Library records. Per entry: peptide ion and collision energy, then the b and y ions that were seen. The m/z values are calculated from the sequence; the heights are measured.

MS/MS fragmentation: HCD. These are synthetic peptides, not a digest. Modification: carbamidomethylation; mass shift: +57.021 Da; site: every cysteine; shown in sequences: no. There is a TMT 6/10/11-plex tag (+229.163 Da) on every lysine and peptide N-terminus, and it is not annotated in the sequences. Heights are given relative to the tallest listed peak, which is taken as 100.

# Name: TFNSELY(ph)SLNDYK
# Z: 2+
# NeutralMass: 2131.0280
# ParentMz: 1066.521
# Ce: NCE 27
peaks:
331.218:14 [b1] 376.276:37 [y1]
478.286:14 [b2] 539.339:100 [y2]
592.329:20 [b3] 654.366:9 [y3]
679.361:10 [b4] 768.409:12 [y4]
808.404:15 [b5] 881.493:5 [y5]
921.488:14 [b6] 968.525:14 [y6]
1164.518:7 [b7] 1211.555:8 [y7]
1324.639:7 [y8] 1364.634:6 [b9]
1478.677:5 [b10] 1593.703:32 [b11]
1756.767:6 [b12]

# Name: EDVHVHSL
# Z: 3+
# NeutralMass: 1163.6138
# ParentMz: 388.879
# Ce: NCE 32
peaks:
110.071:78 [immonium H] 132.102:14 [y1]
219.134:15 [y2] 296.664:13 [y5 2+]
346.198:7 [y6 2+] 355.687:28 [b4 2+]
356.193:22 [y3] 359.213:9 [b1]
405.221:4 [b5 2+] 455.261:5 [y4]
473.751:6 [b6 2+] 474.240:100 [b2]
517.267:6 [b7 2+] 573.308:35 [b3]
592.320:4 [y5] 710.367:35 [b4]
809.435:22 [b5]

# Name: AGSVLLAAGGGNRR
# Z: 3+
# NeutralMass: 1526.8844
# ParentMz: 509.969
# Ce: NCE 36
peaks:
175.119:22 [y1] 251.646:1 [y4 2+]
280.157:3 [y5 2+] 301.207:3 [b1]
308.667:6 [y6 2+] 331.220:2 [y2]
344.186:11 [y7 2+] 358.229:2 [b2]
379.704:14 [y8 2+] 436.246:9 [y9 2+]
445.261:20 [b3] 492.789:4 [y10 2+]
502.284:1 [y4] 544.329:78 [b4]
559.306:4 [y5] 585.839:2 [y12 2+]
614.349:8 [y13 2+] 616.327:16 [y6]
657.413:100 [b5] 677.394:10 [b13 2+]
758.402:16 [y8] 770.497:21 [b6]
841.534:7 [b7] 871.486:6 [y9]
912.572:1 [b8] 984.570:2 [y10]

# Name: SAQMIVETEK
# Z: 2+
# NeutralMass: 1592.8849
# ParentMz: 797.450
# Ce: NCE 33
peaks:
317.202:48 [b1] 376.276:69 [y1]
388.239:47 [b2] 505.318:28 [y2]
516.298:86 [b3] 606.366:68 [y3]
647.338:100 [b4] 735.409:65 [y4]
760.422:96 [b5] 834.477:98 [y5]
859.491:66 [b6] 947.561:59 [y6]
988.534:58 [b7] 1078.602:49 [y7]
1089.581:19 [b8] 1206.660:28 [y8]
1218.624:26 [b9] 1277.697:26 [y9]

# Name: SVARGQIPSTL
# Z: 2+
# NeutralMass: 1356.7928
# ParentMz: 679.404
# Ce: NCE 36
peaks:
132.102:8 [y1] 233.150:52 [y2]
317.202:22 [b1] 320.182:13 [y3]
350.719:19 [b5 2+] 414.748:61 [b6 2+]
416.271:16 [b2] 417.234:100 [y4]
471.290:62 [b7 2+] 487.308:18 [b3]
519.817:38 [b8 2+] 530.318:8 [y5]
563.333:61 [b9 2+] 613.856:58 [b10 2+]
643.409:9 [b4] 700.430:13 [b5]
828.489:31 [b6] 871.500:6 [y8]
941.573:72 [b7] 1041.605:21 [y10]
1125.658:11 [b9] 1226.705:2 [b10]